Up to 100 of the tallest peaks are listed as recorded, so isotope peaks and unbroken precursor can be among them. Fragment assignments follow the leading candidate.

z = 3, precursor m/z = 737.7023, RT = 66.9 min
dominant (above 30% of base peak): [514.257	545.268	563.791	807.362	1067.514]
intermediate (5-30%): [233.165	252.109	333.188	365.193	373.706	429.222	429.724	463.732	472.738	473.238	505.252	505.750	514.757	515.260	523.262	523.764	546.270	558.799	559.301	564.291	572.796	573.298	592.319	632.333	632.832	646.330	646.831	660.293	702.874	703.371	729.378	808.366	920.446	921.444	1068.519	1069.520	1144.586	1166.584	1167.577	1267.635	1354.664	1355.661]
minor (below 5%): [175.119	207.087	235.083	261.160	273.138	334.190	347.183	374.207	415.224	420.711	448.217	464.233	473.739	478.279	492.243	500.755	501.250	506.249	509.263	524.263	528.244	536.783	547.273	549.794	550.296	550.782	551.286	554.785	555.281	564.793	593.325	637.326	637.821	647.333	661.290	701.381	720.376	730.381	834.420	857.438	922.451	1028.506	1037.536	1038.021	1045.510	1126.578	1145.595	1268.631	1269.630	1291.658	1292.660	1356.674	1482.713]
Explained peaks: 175.119 -> y1, 333.188 -> y3, 448.217 -> y4, 545.268 -> y5, 273.138 -> y5(2+), 660.293 -> y6, 807.362 -> y7, 920.446 -> y8, 1067.514 -> y9, 1166.584 -> y10, 1267.635 -> y11, 1354.664 -> y12, 1482.713 -> y13, 252.109 -> b2, 365.193 -> b3, 478.279 -> b4, 592.319 -> b5, 729.378 -> b6, 857.438 -> b7, 429.222 -> b7(2+), 472.738 -> b8(2+), 1045.510 -> b9, 523.262 -> b9(2+), 1144.586 -> b10, 572.796 -> b10(2+), 1291.658 -> b11, 646.330 -> b11(2+), 702.874 -> b12(2+), 528.244 -> y5-NH3, 235.083 -> b2-NH3, 347.183 -> b3-H2O, 420.711 -> b7-NH3(2+), 463.732 -> b8-H2O(2+), 514.257 -> b9-H2O(2+), 1126.578 -> b10-H2O, 563.791 -> b10-H2O(2+), 637.326 -> b11-H2O(2+), 637.821 -> b11-NH3(2+), 701.381 -> a6, 233.165 -> internal FL-CO, 261.160 -> internal FL, 473.238 -> internal LFDP, 334.190 -> y3 iso1, 429.724 -> b7(2+) iso1, 464.233 -> b8-H2O(2+) iso1, 514.757 -> b9-H2O(2+) iso1, 515.260 -> b9-H2O(2+) iso2, 523.764 -> b9(2+) iso1, 524.263 -> b9(2+) iso2, 546.270 -> y5 iso1, 547.273 -> y5 iso2, 564.291 -> b10-H2O(2+) iso1, 564.793 -> b10-H2O(2+) iso2, 573.298 -> b10(2+) iso1, 593.325 -> b5 iso1, 646.831 -> b11(2+) iso1, 647.333 -> b11(2+) iso2, 703.371 -> b12(2+) iso1, 730.381 -> b6 iso1, 808.366 -> y7 iso1, 921.444 -> y8 iso1, 922.451 -> y8 iso2, 1068.519 -> y9 iso1, 1069.520 -> y9 iso2, 1145.595 -> b10 iso1, 1167.577 -> y10 iso1, 1268.631 -> y11 iso1, 1269.630 -> y11 iso2, 1292.660 -> b11 iso1, 1355.661 -> y12 iso1, 1356.674 -> y12 iso2
Best hit: HNLINHQSTVFLFDPDTGR
Assignment confidence: very strong
Mods: none | Calculated monoisotopic mass: 2210.0869 Da | Precursor mass error: -0.8 ppm | Cleavages seen: 16 of 18 | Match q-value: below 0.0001 | Observed mass: 2210.085 Da | Order taken from the database: H1-N2, T17-G18

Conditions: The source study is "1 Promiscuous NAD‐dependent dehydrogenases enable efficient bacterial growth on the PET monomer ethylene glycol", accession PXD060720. The sample analysed here came from Paracoccus denitrificans SD1. Conditions of this sample: material: cells. Digestion was done with trypsin. Instrument: Orbitrap Exploris 480 (fragmentation by HCD).